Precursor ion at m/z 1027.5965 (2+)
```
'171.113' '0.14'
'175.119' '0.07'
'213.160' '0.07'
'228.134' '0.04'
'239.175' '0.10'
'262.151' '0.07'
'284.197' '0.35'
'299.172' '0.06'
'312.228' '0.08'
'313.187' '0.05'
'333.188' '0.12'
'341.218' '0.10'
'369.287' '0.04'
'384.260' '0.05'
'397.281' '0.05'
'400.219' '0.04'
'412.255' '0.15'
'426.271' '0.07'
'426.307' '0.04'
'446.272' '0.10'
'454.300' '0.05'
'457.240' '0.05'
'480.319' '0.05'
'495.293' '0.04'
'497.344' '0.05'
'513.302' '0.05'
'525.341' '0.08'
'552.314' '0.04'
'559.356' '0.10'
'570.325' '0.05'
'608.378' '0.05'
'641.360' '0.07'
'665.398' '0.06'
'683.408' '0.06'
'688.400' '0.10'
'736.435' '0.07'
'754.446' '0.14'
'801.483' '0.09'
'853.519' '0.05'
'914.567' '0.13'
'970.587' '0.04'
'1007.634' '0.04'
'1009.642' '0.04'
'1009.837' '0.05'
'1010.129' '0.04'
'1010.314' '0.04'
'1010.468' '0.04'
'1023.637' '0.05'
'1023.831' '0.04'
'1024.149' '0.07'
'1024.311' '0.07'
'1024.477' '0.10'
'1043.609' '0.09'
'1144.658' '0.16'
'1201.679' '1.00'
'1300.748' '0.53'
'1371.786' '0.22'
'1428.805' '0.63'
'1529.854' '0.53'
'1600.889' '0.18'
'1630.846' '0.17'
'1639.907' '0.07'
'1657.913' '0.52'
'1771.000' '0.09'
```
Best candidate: VAILGATGAVGTELLELLASR, 0.99
Molecular formula: C91H160N24O29 | Precursor error: +0.1 ppm | Matched intensity: 76% | Protein match: Aspartate-semialdehyde dehydrogenase (asd, Q55512) | Protein positions: 7-27 | Order not fixed by the main ion series: V1-A2
Peak annotations:
```
'171.113' '0.14' = b2
'175.119' '0.07' = y1
'213.160' '0.07' = unknown
'228.134' '0.04' = internal-GAV
'239.175' '0.10' = unknown
'262.151' '0.07' = y2
'284.197' '0.35' = b3
'299.172' '0.06' = unknown
'312.228' '0.08' = unknown
'313.187' '0.05' = unknown
'333.188' '0.12' = y3
'341.218' '0.10' = unknown
'369.287' '0.04' = a4
'384.260' '0.05' = unknown
'397.281' '0.05' = b4
'400.219' '0.04' = unknown
'412.255' '0.15' = unknown
'426.271' '0.07' = unknown
'426.307' '0.04' = a5
'446.272' '0.10' = y4
'454.300' '0.05' = b5
'457.240' '0.05' = unknown
'480.319' '0.05' = unknown
'495.293' '0.04' = unknown
'497.344' '0.05' = a6
'513.302' '0.05' = unknown
'525.341' '0.08' = b6
'552.314' '0.04' = unknown
'559.356' '0.10' = y5
'570.325' '0.05' = unknown
'608.378' '0.05' = b7-H2O
'641.360' '0.07' = unknown
'665.398' '0.06' = b8-H2O
'683.408' '0.06' = b8
'688.400' '0.10' = y6
'736.435' '0.07' = b9-H2O
'754.446' '0.14' = b9
'801.483' '0.09' = y7
'853.519' '0.05' = b10
'914.567' '0.13' = y8
'970.587' '0.04' = unknown
'1007.634' '0.04' = unknown
'1009.642' '0.04' = unknown
'1009.837' '0.05' = unknown
'1010.129' '0.04' = unknown
'1010.314' '0.04' = unknown
'1010.468' '0.04' = unknown
'1023.637' '0.05' = unknown
'1023.831' '0.04' = unknown
'1024.149' '0.07' = unknown
'1024.311' '0.07' = unknown
'1024.477' '0.10' = unknown
'1043.609' '0.09' = y9
'1144.658' '0.16' = y10
'1201.679' '1.00' = y11
'1300.748' '0.53' = y12
'1371.786' '0.22' = y13
'1428.805' '0.63' = y14
'1529.854' '0.53' = y15
'1600.889' '0.18' = y16
'1630.846' '0.17' = unknown
'1639.907' '0.07' = y17-H2O
'1657.913' '0.52' = y17
'1771.000' '0.09' = y18
```

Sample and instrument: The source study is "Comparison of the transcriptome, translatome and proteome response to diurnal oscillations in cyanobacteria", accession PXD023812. Species sampled: Synechocystis sp. PCC 6803 substr. GT-I. Enzyme used for proteolysis: trypsin. Fragment spectra were generated by HCD and measured on Q Exactive HF.